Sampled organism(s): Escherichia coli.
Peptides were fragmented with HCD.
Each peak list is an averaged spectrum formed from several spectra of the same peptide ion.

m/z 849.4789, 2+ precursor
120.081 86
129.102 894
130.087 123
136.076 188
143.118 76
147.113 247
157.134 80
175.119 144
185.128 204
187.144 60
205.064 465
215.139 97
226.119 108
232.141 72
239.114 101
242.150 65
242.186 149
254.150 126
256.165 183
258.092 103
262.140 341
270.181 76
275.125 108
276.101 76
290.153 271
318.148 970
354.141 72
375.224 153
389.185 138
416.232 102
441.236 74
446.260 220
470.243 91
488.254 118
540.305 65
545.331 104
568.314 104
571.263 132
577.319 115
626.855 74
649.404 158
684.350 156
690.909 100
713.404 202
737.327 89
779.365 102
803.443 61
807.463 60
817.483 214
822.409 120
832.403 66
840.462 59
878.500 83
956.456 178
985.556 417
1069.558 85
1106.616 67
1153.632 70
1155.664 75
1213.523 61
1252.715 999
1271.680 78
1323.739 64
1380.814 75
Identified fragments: {"129.102": "y1-H2O", "130.087": "y1-NH3", "147.113": "y1", "157.134": "int AI-CO", "185.128": "int AI", "187.144": "int LT-CO", "205.064": "b2", "215.139": "int LT", "242.186": "int LK", "254.150": "b3-CH4SO", "262.140": "y2", "290.153": "a3", "318.148": "b3", "375.224": "y3", "441.236": "int PLTE", "540.305": "int PLTEV", "545.331": "y5", "568.314": "b11-H2O^2+", "577.319": "b11^2+", "626.855": "b12^2+", "649.404": "b7-CH4SO", "690.909": "y13^2+", "713.404": "b7", "817.483": "prec-CH4SO^2+", "985.556": "y9", "1153.632": "b11", "1155.664": "y11", "1323.739": "b13", "1380.814": "y13"}
Proposed peptide: M(+15.99)GLKPGIPLTEVAIDK
Match confidence: 99%
PTMs: oxidation on M1
Monoisotopic mass: 1696.9433 Da
Matched intensity: 57%
Species: Escherichia coli